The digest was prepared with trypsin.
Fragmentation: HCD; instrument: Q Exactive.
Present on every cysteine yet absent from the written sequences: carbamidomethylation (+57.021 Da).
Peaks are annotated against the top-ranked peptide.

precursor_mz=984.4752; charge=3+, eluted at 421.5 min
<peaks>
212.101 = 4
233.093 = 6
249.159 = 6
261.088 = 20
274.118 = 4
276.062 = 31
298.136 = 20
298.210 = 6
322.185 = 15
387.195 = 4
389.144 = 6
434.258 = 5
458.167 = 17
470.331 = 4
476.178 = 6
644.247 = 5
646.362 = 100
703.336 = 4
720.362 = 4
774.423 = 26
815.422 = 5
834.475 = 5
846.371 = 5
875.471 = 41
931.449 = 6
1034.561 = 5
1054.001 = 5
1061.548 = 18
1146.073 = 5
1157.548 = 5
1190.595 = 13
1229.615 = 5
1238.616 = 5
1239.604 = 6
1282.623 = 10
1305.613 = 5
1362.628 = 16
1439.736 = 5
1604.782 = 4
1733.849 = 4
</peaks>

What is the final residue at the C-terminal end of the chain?
That is arginine (R).

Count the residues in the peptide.
Number of residues: 24.

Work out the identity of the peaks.
322.185  y_2 +FR
646.362  y_5 +PNL
774.423  y_6 +Q
875.471  y_7 +T
1061.548  y_8 +W
1190.595  y_9 +E
1305.613  y_10 +D
1362.628  y_11 +G
1604.782  y_13 +EL
931.449  y_15^2 +KE
1238.616  y_20^2
276.062  b_2 +DC
389.144  b_3 +L
476.178  b_4 +S
846.371  b_7 +WLA
1229.615  y_20-H2O^2
458.167  b_4-H2O
644.247  b_5-H2O
212.101  int. PN
274.118  int. CL
298.210  int. LAL

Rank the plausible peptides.
DCLSWLALMKEELGDEWTQPNLFR
Reliability: 0.99
Not ruled out: none found

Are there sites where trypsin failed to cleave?
The chain stayed uncut after K10, which makes 1.

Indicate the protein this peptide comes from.
Deoxyribose-phosphate aldolase (TRIADDRAFT_55853, B3RW17, Trichoplax adhaerens), residues 266 to 289; it is shared, with other genes numbering 1.

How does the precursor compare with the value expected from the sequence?
Against the calculated m/z of 984.4737, the error is +1.5 ppm.